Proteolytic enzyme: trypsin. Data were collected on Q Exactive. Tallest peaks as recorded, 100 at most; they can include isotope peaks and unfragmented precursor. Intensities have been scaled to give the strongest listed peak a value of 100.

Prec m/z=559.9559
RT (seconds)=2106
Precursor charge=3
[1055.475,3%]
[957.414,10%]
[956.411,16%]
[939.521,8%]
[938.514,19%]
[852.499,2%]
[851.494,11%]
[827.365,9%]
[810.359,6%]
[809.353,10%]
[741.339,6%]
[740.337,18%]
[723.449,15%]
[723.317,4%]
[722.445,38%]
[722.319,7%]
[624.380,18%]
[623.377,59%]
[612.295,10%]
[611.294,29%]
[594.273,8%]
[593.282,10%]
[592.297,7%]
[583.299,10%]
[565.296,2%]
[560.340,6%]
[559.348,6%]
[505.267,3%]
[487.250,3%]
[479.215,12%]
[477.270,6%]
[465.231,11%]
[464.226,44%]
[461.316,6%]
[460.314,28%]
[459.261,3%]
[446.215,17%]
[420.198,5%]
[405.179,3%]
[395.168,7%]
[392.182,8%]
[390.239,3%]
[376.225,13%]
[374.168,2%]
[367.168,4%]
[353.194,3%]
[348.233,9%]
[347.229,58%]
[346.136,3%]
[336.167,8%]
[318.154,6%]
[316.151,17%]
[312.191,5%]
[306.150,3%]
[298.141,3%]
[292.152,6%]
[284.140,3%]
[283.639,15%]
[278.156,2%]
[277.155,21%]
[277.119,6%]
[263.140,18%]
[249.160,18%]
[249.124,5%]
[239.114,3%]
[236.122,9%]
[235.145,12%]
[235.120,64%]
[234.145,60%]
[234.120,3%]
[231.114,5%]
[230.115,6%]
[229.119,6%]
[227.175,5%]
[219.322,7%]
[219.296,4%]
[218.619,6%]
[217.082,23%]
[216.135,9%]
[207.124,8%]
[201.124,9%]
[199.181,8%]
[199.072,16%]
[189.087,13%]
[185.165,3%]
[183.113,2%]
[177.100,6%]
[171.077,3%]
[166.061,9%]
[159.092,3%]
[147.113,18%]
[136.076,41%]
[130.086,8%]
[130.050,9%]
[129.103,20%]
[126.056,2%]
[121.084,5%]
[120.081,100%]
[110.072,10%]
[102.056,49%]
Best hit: PHTQFESEVYILSK
Certainty: very strong
Mods: none
Calculated monoisotopic mass: 1676.8410 Da
Cleavages seen: 12 of 13
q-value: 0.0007
Measured neutral mass: 1676.846 Da
Order not fixed by the main ion series: P1-H2
Peak identities: [(102.056, "immonium E"), (110.072, "immonium H"), (120.081, "immonium F"), (121.084, "immonium F isotope"), (129.103, "y1-18"), (130.086, "y1-17"), (136.076, "immonium Y"), (147.113, "y1"), (183.113, "int. LS-18"), (189.087, "int. ES-28"), (199.072, "int. ES-18"), (199.181, "int. IL-28"), (201.124, "int. LS"), (207.124, "a2"), (216.135, "y2-18"), (217.082, "int. ES"), (227.175, "int. IL"), (229.119, "int. EV"), (230.115, "int. TQ"), (234.145, "y2"), (235.120, "b2"), (235.145, "int. VY-28"), (236.122, "b2 isotope"), (239.114, "int. HT"), (249.124, "int. FE-28"), (249.160, "int. YI-28"), (263.140, "int. VY"), (277.119, "int. FE"), (277.155, "int. YI"), (278.156, "int. YI isotope"), (298.141, "int. SEV-18"), (306.150, "b5^2+"), (312.191, "y5^2+"), (316.151, "int. SEV"), (318.154, "b3-18"), (336.167, "b3"), (347.229, "y3"), (348.233, "y3 isotope"), (376.225, "int. VYI"), (390.239, "int. YIL"), (392.182, "int. EVY"), (405.179, "b7-18^2+"), (446.215, "b4-18"), (460.314, "y4"), (461.316, "y4 isotope"), (464.226, "b4"), (465.231, "b4 isotope"), (477.270, "int. YILS"), (479.215, "int. SEVY"), (505.267, "int. EVYI"), (583.299, "a5"), (593.282, "b5-18"), (594.273, "b5-17"), (611.294, "b5"), (612.295, "b5 isotope"), (623.377, "y5"), (624.380, "y5 isotope"), (722.445, "y6"), (723.449, "y6 isotope"), (740.337, "b6"), (741.339, "b6 isotope"), (809.353, "b7-18"), (810.359, "b7-18 isotope"), (827.365, "b7"), (851.494, "y7"), (852.499, "y7 isotope"), (938.514, "y8"), (939.521, "y8 isotope"), (956.411, "b8"), (957.414, "b8 isotope"), (1055.475, "b9")]